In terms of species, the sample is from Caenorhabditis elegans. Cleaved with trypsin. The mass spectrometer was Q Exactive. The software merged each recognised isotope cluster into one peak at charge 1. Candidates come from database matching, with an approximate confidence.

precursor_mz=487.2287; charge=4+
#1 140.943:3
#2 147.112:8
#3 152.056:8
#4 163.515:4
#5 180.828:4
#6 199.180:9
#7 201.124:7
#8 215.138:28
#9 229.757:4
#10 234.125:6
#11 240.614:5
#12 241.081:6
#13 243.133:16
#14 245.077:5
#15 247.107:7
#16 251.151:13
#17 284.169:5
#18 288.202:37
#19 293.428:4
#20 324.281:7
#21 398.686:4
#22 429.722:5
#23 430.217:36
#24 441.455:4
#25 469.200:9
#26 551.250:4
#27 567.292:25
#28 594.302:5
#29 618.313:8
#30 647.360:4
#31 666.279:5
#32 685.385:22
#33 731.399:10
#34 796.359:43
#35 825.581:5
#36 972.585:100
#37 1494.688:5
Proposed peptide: IHNDADEELLSDFYHK
Probability: 99%
Runners-up: none in contention
Modifications: none | Matched intensity: 24% | Bond coverage: 8 of 15 | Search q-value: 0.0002 | From protein: RING-type E3 ubiquitin transferase BRCA1 (brc-1, A0A679L8N4) | Residues: 389-404 | Taxon: Caenorhabditis elegans
Annotation:
y1: 147.11
b4^2: 240.61
b2: 251.15
y2: 284.17
y6^2: 398.69
b5: 551.25
y9-H2O^2: 567.29
y4: 594.30
b6: 666.28
y6: 796.36